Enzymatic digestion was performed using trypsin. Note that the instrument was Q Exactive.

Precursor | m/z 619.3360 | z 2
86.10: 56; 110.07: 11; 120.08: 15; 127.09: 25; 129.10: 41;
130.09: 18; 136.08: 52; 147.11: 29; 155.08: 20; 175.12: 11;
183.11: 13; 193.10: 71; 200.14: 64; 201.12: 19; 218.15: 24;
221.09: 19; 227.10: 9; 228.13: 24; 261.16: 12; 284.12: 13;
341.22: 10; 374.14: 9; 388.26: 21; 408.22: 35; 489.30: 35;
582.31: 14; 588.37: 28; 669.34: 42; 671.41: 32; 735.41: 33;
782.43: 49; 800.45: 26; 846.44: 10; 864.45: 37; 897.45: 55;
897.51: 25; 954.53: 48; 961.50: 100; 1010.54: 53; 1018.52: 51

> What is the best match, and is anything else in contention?
NLLDISHNGVR
ID confidence: 0.99

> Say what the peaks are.
86.10 Imm-L/I
110.07 Imm-H
175.12 y1
200.14 a2
228.13 b2
341.22 b3
582.31 y5
669.34 y6
782.43 y7
897.45 y8
1010.54 y9
Another precursor seems to contribute: GYGPEM(ox)VTGLAK (2+, m/z 619.81): y1 147.11, y2 218.15, b2 221.09, y4 388.26, y5 489.30, y6 588.37, y7 735.41, y8 864.45, y9 961.50, y10 1018.52